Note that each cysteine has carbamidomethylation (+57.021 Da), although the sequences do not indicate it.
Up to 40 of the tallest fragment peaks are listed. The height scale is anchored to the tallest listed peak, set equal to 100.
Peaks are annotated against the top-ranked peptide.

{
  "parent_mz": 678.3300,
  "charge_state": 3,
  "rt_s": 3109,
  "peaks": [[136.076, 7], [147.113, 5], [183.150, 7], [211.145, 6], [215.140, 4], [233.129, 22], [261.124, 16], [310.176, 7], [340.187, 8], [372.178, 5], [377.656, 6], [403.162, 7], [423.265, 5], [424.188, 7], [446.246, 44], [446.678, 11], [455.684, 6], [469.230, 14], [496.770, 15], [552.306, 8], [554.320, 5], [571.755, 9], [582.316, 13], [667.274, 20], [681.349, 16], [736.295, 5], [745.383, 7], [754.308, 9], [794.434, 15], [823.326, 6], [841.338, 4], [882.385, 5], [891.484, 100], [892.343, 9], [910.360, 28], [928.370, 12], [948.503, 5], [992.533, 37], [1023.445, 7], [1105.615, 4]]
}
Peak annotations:
m/z 136.076: immonium Y
m/z 147.113: y_1
m/z 183.150: internal PL-CO
m/z 211.145: internal PL
m/z 215.140: internal IT
m/z 233.129: a_2
m/z 261.124: b_2
m/z 310.176: y_2
m/z 340.187: internal PLE
m/z 372.178: internal LEE
m/z 423.265: y_3
m/z 424.188: b_3
m/z 446.246: y_7++
m/z 469.230: internal PLEE
m/z 496.770: y_8++
m/z 552.306: y_4
m/z 582.316: internal PLEEL
m/z 667.274: b_6
m/z 681.349: y_5
m/z 736.295: b_7-H2O
m/z 745.383: internal PLEELY
m/z 754.308: b_7
m/z 794.434: y_6
m/z 823.326: b_8-H2O
m/z 841.338: b_8
m/z 891.484: y_7
m/z 910.360: b_9-H2O
m/z 928.370: b_9
m/z 992.533: y_8
m/z 1023.445: b_10-H2O
m/z 1105.615: y_9
Match: PYYGGESSSITPLEELYK [confident]
Modified residues: none
Formula: C93H137N19O32
Matched intensity: 88%
Cleavages seen: 14 of 17
Protein match: Rab GDP dissociation inhibitor alpha (GDI1, P31150)
Organism: Homo sapiens
Order not shown by the fragments: P1-Y2, G4-E6

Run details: The sample is from Homo sapiens. How were the ions fragmented? By HCD.